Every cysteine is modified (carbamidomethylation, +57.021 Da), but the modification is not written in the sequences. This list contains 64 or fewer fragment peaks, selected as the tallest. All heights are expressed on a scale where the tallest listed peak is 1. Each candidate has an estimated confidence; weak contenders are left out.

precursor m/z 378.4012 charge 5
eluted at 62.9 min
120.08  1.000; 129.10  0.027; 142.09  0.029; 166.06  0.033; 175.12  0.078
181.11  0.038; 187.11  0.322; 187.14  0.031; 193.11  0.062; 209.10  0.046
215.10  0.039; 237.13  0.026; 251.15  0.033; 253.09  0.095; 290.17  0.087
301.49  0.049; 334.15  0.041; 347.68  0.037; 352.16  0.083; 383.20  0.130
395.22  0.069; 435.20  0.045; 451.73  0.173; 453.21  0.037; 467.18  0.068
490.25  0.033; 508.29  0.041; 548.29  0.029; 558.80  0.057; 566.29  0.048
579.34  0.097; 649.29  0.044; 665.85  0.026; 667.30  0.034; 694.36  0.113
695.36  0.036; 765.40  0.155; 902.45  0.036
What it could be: {"AHLKEEGM(ox)NALGLVSFR": "90%"}
Mods: oxidation on M8 | Elemental formula: C82H134N24O25S | Theoretical neutral mass: 1886.9673 Da | Precursor error: +1.2 ppm | Backbone bonds with an ion: 5 of 16 | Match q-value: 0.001 | Taxon: Rattus norvegicus | Residues whose order the peaks leave open: A1-H2, L3-E5, E6-G7, M8-L13, V14-F16
Fragment ions:
- 120.08: Imm-F
- 187.11: int. VS
- 765.40: b7
- 383.20: b7 2+
- 579.34: b5
- 290.17: b5 2+
- 175.12: y1
- 209.10: b2
- 508.29: y4
- 181.11: a2

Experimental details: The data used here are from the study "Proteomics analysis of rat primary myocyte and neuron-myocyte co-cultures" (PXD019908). In terms of species, the sample is from Rattus norvegicus. Digestion protease: trypsin. Measurements were performed with Q Exactive as the instrument.